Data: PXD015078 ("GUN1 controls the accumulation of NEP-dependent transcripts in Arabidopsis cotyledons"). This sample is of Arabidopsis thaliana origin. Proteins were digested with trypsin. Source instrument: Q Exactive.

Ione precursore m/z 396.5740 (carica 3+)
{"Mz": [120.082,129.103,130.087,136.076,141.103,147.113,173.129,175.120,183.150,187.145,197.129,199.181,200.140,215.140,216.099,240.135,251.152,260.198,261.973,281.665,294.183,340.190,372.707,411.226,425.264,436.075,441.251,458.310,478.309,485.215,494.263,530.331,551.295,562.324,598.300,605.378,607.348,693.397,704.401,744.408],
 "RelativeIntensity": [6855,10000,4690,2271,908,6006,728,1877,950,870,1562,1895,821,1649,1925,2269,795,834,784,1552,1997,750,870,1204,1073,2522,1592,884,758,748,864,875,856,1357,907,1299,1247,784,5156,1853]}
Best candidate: ILEKPIEAFK
Confidence in the match: 0.99
Competing matches: none
Modifications: none; Molecular formula: C57H94N12O15; Theoretical neutral mass: 1186.6962 Da; Precursor error: +3.4 ppm; Explained intensity: 53%; Bonds covered: 5 of 9; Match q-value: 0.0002; Order taken from the database: I1-K4, E7-A8
Explained peaks:
* 120.082 = imm(F)
* 129.103 = y1-H2O+
* 130.087 = y1-NH3+
* 147.113 = y1+
* 199.181 = a2+
* 294.183 = y2+
* 340.190 = PIE internal
* 411.226 = PIEA internal
* 494.263 = y4+
* 607.348 = y5+
* 704.401 = y6+